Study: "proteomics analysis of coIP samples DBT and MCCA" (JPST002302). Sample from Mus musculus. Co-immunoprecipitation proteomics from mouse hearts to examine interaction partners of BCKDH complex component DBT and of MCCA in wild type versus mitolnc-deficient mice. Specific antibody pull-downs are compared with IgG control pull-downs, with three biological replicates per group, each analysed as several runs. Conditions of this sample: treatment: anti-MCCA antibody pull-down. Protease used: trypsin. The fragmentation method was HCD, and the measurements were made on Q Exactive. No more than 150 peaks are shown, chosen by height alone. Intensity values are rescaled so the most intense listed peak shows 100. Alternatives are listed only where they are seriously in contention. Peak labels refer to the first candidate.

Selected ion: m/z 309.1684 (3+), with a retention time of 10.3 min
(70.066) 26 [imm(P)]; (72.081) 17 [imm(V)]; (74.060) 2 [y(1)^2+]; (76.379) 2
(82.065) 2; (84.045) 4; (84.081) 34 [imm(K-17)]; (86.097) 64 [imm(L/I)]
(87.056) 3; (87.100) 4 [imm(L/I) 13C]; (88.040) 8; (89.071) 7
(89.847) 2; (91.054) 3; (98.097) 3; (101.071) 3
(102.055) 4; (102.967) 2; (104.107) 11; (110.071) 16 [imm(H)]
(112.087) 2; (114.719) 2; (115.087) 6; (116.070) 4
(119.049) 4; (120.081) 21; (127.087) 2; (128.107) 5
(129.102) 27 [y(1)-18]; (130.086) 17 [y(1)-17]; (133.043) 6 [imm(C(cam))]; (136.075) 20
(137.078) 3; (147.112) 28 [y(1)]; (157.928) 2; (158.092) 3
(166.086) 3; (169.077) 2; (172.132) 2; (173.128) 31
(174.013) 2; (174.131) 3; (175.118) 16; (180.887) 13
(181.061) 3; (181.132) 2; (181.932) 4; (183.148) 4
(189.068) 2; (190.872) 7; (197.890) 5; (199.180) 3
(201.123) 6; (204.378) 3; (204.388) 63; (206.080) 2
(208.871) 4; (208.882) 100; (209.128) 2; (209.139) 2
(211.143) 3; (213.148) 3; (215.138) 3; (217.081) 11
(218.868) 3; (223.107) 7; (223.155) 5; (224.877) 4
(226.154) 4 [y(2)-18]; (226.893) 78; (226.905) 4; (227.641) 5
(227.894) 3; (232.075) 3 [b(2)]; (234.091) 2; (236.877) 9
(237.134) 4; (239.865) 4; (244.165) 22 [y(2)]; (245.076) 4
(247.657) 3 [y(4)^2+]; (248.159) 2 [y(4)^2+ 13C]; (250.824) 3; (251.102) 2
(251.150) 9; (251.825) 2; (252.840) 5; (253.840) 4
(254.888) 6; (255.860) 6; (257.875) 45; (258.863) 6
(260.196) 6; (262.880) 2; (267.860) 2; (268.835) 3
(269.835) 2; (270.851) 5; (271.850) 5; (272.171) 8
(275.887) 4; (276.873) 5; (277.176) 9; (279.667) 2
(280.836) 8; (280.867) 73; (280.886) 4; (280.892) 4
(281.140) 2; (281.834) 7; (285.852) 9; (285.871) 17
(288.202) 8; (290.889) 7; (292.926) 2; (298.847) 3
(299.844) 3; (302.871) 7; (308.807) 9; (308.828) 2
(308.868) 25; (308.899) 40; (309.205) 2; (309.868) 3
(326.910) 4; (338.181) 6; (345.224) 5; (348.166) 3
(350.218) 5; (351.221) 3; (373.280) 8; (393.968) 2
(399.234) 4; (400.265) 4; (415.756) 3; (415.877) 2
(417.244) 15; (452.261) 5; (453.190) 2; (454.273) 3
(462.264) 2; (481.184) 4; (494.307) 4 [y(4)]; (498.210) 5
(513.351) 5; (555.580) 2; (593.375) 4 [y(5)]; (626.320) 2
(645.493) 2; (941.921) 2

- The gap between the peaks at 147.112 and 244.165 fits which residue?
  The peaks are 97.053 apart, matching proline (P) with residue mass 97.053.

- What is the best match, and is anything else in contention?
  AC[Carbamidomethyl]TVHLPK 0.90

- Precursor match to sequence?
  The calculated m/z is 309.1690, so the error is -1.9 ppm.